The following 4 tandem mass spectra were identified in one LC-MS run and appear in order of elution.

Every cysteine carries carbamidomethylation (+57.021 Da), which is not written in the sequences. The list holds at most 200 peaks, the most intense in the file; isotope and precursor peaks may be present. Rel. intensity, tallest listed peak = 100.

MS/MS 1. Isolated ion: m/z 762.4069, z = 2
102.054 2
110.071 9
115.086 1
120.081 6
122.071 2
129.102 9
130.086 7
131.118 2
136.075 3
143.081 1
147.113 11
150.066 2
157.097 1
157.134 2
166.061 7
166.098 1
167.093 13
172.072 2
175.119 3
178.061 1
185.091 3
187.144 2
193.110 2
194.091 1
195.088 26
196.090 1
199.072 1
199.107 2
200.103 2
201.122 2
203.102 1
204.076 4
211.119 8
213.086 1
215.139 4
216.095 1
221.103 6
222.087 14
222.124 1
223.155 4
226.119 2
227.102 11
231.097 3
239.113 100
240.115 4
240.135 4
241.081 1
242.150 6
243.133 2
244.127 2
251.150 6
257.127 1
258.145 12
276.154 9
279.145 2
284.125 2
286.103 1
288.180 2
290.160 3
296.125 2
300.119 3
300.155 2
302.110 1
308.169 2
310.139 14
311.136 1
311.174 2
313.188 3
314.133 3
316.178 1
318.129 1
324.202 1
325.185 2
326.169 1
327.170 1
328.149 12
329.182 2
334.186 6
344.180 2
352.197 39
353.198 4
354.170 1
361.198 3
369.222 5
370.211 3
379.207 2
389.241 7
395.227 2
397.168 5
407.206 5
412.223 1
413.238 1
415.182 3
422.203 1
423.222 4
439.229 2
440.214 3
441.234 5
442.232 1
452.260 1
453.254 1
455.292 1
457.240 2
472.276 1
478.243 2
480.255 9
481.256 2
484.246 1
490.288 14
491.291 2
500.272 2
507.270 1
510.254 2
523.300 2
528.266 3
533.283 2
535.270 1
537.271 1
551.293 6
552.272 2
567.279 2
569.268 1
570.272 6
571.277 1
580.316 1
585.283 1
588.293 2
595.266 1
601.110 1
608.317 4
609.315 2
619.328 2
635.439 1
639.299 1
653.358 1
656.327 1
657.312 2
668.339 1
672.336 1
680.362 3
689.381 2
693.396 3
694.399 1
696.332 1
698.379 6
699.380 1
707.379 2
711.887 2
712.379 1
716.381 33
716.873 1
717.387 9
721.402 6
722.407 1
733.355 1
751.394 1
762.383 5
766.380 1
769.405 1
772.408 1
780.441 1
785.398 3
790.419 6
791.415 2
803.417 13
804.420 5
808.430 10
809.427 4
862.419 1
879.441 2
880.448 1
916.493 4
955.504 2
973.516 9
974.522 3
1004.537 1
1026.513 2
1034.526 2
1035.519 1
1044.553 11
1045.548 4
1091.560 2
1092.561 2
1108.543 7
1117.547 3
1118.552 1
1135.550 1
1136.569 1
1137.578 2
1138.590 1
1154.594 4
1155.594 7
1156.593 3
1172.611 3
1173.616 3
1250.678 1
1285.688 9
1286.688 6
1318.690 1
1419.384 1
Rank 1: THLQAGLSPETLEK - 99%
Labelled peaks:
* 102.054 = imm(E)
* 110.071 = imm(H)
* 129.102 = y1-H2O
* 130.086 = y1-NH3
* 147.113 = y1
* 157.097 = SP-CO internal
* 185.091 = SP internal
* 187.144 = TL-CO internal
* 199.107 = PE-CO internal
* 200.103 = QA internal
* 201.122 = LS internal
* 203.102 = ET-CO internal
* 211.119 = a2
* 213.086 = ET-H2O internal
* 215.139 = TL internal
* 221.103 = b2-H2O
* 223.155 = HL-CO internal
* 227.102 = PE internal
* 231.097 = ET internal
* 239.113 = b2
* 240.115 = b2 13C
* 242.150 = LQ internal
* 243.133 = LE internal
* 251.150 = HL internal
* 258.145 = y2-H2O
* 276.154 = y2
* 296.125 = SPE-H2O internal
* 310.139 = PET-H2O internal
* 313.188 = LQA internal
* 314.133 = SPE internal
* 324.202 = a3
* 326.169 = ETL-H2O internal
* 328.149 = PET internal
* 329.182 = AGLS internal
* 334.186 = b3-H2O
* 344.180 = ETL internal
* 352.197 = b3
* 353.198 = b3 13C
* 361.198 = b7²⁺
* 370.211 = LQAG internal
* 379.207 = HLQ internal
* 389.241 = y3
* 415.182 = SPET internal
* 441.234 = PETL internal
* 452.260 = a4
* 472.276 = y4-H2O
* 480.255 = b4
* 481.256 = b4 13C
* 490.288 = y4
* 491.291 = y4 13C
* 523.300 = a5
* 533.283 = b5-H2O
* 551.293 = b5
* 570.272 = PETLE internal
* 571.277 = PETLE internal 13C
* 580.316 = a6
* 608.317 = b6
* 609.315 = b6 13C
* 619.328 = y5
* 698.379 = y6-H2O
* 699.380 = y6-H2O 13C
* 711.887 = y13²⁺
* 716.381 = y6
* 717.387 = y6 13C
* 721.402 = b7
* 722.407 = b7 13C
* 785.398 = y7-H2O
* 790.419 = b8-H2O
* 791.415 = b8-H2O 13C
* 803.417 = y7
* 804.420 = y7 13C
* 808.430 = b8
* 809.427 = b8 13C
* 916.493 = y8
* 955.504 = y9-H2O
* 973.516 = y9
* 974.522 = y9 13C
* 1034.526 = b10
* 1044.553 = y10
* 1045.548 = y10 13C
* 1117.547 = b11-H2O
* 1118.552 = b11-H2O 13C
* 1154.594 = y11-H2O
* 1155.594 = y11-NH3
* 1156.593 = y11-NH3 13C
* 1172.611 = y11
* 1173.616 = y11 13C
* 1285.688 = y12
* 1286.688 = y12 13C

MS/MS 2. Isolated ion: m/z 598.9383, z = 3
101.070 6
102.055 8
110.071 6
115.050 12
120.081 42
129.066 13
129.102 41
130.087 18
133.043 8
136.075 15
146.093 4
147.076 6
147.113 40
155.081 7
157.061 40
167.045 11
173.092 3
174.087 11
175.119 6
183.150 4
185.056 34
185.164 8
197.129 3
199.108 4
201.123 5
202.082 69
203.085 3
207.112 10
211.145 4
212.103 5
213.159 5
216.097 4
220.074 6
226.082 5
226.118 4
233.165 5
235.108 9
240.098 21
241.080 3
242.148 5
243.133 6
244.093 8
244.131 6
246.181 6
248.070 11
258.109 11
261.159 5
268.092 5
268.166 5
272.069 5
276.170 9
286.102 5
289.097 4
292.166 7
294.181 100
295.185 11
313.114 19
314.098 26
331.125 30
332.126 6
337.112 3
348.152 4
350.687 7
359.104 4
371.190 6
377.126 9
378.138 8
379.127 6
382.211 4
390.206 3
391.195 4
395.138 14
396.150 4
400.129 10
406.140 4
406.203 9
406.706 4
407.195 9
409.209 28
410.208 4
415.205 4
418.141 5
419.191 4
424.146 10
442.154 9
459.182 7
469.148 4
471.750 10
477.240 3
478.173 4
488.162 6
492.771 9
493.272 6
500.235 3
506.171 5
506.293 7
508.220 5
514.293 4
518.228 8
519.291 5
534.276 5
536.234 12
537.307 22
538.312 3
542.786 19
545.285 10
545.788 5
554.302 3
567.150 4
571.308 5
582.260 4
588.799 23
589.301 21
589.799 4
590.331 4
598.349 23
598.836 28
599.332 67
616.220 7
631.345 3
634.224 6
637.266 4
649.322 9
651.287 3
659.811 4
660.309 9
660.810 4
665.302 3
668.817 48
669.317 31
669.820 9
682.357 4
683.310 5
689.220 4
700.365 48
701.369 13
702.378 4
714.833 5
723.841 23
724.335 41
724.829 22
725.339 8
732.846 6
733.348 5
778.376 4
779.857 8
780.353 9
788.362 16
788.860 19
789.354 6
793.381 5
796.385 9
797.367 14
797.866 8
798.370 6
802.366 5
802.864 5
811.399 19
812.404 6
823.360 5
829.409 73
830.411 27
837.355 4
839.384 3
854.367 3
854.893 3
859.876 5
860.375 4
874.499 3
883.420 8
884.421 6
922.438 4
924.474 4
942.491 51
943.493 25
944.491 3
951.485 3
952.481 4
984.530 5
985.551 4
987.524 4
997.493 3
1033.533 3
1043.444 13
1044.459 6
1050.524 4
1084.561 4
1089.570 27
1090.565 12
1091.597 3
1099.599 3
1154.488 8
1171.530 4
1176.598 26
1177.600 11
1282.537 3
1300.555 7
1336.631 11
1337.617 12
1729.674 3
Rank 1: SNEQCSFIEYKDFK - 99%
Labelled peaks:
* 101.070 = imm(Q)
* 102.055 = imm(E)
* 120.081 = imm(F)
* 129.102 = y1-H2O
* 130.087 = y1-NH3
* 133.043 = imm(C(cam))
* 136.075 = imm(Y)
* 147.113 = y1
* 174.087 = a2
* 185.056 = b2-NH3
* 202.082 = b2
* 203.085 = b2 13C
* 207.112 = SF-CO internal
* 216.097 = NE-CO internal
* 220.074 = CS-CO internal
* 226.082 = NE-H2O internal
* 233.165 = FI-CO internal
* 235.108 = SF internal
* 240.098 = EQ-H2O internal
* 243.133 = IE internal
* 244.093 = NE internal
* 244.131 = KD internal
* 248.070 = CS internal
* 258.109 = EQ internal
* 261.159 = FI internal
* 276.170 = y2-H2O
* 289.097 = QC internal
* 292.166 = YK internal
* 294.181 = y2
* 295.185 = y2 13C
* 313.114 = b3-H2O
* 314.098 = b3-NH3
* 331.125 = b3
* 332.126 = b3 13C
* 350.687 = y5²⁺
* 377.126 = CSF-H2O internal
* 391.195 = y3-H2O
* 395.138 = CSF internal
* 400.129 = EQC-H2O internal
* 406.203 = y6-H2O²⁺
* 406.706 = y6-H2O²⁺ 13C
* 407.195 = YKD internal
* 409.209 = y3
* 410.208 = y3 13C
* 415.205 = y6²⁺
* 418.141 = EQC internal
* 442.154 = b4-NH3
* 459.182 = b4
* 471.750 = y7²⁺
* 508.220 = CSFI internal
* 519.291 = y4-H2O
* 536.234 = EYKD internal
* 537.307 = y4
* 538.312 = y4 13C
* 545.285 = y8²⁺
* 545.788 = y8²⁺ 13C
* 588.799 = y9²⁺
* 589.301 = y9²⁺ 13C
* 589.799 = y9²⁺ 13C2
* 659.811 = y10-H2O²⁺
* 660.309 = y10-NH3²⁺
* 660.810 = y10-NH3²⁺ 13C
* 668.817 = y10²⁺
* 669.317 = y10²⁺ 13C
* 669.820 = y10²⁺ 13C2
* 682.357 = y5-H2O
* 689.220 = b6-NH3
* 700.365 = y5
* 701.369 = y5 13C
* 702.378 = y5 13C2
* 723.841 = y11-H2O²⁺
* 724.335 = y11-NH3²⁺
* 732.846 = y11²⁺
* 733.348 = y11²⁺ 13C
* 788.362 = y12-H2O²⁺
* 788.860 = y12-NH3²⁺
* 797.367 = y12²⁺
* 797.866 = y12²⁺ 13C
* 798.370 = y12²⁺ 13C2
* 811.399 = y6-H2O
* 812.404 = y6-H2O 13C
* 829.409 = y6
* 830.411 = y6 13C
* 942.491 = y7
* 943.493 = y7 13C
* 944.491 = y7 13C2
* 1089.570 = y8
* 1090.565 = y8 13C
* 1176.598 = y9
* 1177.600 = y9 13C
* 1336.631 = y10

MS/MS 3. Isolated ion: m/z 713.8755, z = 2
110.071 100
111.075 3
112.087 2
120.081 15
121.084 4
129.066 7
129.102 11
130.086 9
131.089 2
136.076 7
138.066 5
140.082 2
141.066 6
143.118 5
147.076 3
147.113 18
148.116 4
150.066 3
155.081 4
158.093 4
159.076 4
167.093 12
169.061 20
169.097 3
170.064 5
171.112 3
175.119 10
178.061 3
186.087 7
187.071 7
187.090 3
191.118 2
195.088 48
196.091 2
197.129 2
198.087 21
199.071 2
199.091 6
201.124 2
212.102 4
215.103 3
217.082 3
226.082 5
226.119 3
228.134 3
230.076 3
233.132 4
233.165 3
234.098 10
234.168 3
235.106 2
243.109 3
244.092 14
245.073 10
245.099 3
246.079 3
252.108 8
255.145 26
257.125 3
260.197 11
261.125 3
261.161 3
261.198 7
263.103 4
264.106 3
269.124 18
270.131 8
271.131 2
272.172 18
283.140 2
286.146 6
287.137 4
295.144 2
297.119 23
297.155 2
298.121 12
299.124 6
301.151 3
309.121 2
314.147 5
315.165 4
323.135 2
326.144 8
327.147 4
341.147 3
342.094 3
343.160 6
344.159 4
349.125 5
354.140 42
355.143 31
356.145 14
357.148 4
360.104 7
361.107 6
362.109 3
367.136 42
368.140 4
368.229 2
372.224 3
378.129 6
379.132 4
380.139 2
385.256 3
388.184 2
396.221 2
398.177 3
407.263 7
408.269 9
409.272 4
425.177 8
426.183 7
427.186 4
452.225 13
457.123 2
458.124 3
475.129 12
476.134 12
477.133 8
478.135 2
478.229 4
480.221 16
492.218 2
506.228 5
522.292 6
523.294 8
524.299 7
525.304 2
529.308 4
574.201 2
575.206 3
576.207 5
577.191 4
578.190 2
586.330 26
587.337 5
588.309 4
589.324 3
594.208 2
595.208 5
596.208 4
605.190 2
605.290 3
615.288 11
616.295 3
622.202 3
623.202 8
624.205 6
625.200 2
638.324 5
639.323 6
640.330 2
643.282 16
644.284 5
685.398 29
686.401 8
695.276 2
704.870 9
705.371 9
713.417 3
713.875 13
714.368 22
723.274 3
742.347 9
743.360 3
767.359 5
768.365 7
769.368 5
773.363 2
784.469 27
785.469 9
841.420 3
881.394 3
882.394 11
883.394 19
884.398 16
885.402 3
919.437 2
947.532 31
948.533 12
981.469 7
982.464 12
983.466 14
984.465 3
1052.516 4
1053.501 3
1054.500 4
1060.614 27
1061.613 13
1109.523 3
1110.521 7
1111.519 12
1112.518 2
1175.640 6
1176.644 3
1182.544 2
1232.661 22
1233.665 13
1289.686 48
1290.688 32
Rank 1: HGGDLYVVGGSIPR - 99%
Labelled peaks:
* 110.071 = imm(H)
* 111.075 = imm(H) 13C
* 112.087 = imm(R-NH3)
* 136.076 = imm(Y)
* 158.093 = y1-NH3
* 167.093 = a2
* 175.119 = y1
* 195.088 = b2
* 196.091 = b2 13C
* 201.124 = SI internal
* 230.076 = GGD internal
* 234.098 = b3-H2O
* 252.108 = b3
* 255.145 = y2-NH3
* 272.172 = y2
* 301.151 = VGGS internal
* 315.165 = GGSI internal
* 343.160 = GGDL internal
* 349.125 = b4-H2O
* 367.136 = b4
* 368.140 = b4 13C
* 368.229 = y3-NH3
* 385.256 = y3
* 452.225 = a5
* 478.229 = b10²⁺
* 480.221 = b5
* 522.292 = y10-NH3²⁺
* 529.308 = y5
* 586.330 = y6
* 587.337 = y6 13C
* 615.288 = a6
* 616.295 = a6 13C
* 643.282 = b6
* 644.284 = b6 13C
* 685.398 = y7
* 686.401 = y7 13C
* 704.870 = prec-H2O²⁺
* 705.371 = prec-H2O²⁺ 13C
* 713.875 = prec²⁺
* 742.347 = b7
* 784.469 = y8
* 785.469 = y8 13C
* 841.420 = b8
* 947.532 = y9
* 948.533 = y9 13C
* 1060.614 = y10
* 1061.613 = y10 13C
* 1175.640 = y11
* 1176.644 = y11 13C
* 1232.661 = y12
* 1233.665 = y12 13C
* 1289.686 = y13
* 1290.688 = y13 13C

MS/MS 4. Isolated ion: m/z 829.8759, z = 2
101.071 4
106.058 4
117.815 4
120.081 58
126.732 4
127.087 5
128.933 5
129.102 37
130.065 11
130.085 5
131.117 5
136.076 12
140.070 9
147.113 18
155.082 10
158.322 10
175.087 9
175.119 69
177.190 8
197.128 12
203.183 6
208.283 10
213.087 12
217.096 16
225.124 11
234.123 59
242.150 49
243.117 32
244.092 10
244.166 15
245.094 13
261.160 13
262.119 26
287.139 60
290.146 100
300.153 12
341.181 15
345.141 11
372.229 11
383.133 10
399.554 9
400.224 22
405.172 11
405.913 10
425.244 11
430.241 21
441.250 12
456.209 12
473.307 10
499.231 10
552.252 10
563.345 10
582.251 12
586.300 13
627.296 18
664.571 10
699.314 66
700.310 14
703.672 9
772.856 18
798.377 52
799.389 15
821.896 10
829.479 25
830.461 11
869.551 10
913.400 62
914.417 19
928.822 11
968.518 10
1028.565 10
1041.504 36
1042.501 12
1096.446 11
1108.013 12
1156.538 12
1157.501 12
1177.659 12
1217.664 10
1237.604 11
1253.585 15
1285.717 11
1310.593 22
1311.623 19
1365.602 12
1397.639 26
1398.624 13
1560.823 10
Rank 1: NFSGPDKDVFFDDR - 99%
Labelled peaks:
* 120.081 = imm(F)
* 127.087 = GP-CO internal
* 155.082 = GP internal
* 175.119 = y1
* 213.087 = PD internal
* 234.123 = a2
* 245.094 = b2-NH3
* 262.119 = b2
* 290.146 = y2
* 341.181 = PDK internal
* 405.172 = y3
* 456.209 = PDKD internal
* 552.252 = y4
* 627.296 = y10²⁺
* 699.314 = y5
* 772.856 = y13²⁺
* 798.377 = y6
* 913.400 = y7
* 1041.504 = y8
* 1042.501 = y8 13C
* 1156.538 = y9
* 1253.585 = y10
* 1310.593 = y11
* 1397.639 = y12

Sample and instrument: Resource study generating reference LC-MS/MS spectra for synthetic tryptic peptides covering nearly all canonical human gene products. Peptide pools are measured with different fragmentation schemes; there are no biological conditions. Experimental condition: run type: standard. Fragmented by HCD. Material: synthetic peptides.